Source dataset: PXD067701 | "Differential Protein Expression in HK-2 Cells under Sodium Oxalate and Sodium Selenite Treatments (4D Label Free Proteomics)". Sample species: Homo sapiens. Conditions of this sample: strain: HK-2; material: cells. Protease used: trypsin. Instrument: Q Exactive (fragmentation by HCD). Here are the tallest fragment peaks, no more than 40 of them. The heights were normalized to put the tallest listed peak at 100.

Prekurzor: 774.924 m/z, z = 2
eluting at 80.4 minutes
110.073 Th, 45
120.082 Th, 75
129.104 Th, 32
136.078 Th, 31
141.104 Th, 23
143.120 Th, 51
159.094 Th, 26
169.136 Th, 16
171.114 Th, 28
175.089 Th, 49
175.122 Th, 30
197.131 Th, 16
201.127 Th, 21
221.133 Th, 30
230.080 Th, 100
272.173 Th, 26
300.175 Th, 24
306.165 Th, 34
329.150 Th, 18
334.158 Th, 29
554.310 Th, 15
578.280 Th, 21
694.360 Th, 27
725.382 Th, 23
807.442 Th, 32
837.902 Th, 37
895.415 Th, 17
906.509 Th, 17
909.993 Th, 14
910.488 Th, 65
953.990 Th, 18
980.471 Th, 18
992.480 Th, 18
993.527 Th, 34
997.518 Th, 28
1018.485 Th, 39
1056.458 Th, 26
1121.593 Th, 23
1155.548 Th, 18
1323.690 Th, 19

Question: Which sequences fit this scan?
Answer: IWQQSVIGDYLAR - 99%

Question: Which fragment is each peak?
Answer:
mz,ion
136.08,Y immonium
159.09,W immonium
175.12,y1
272.17,a2
300.18,b2
694.36,y6
807.44,y7
906.51,y8
993.53,y9
1121.59,y10

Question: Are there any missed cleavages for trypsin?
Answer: No missed sites.

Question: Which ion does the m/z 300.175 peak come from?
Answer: m/z 300.175 is assigned as b2, that is, the first 2 residues (IW), charge 1+.

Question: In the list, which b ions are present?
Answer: b2.

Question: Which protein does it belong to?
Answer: Nucleolar transcription factor 1 (UBTF, P17480), residues 491 to 503.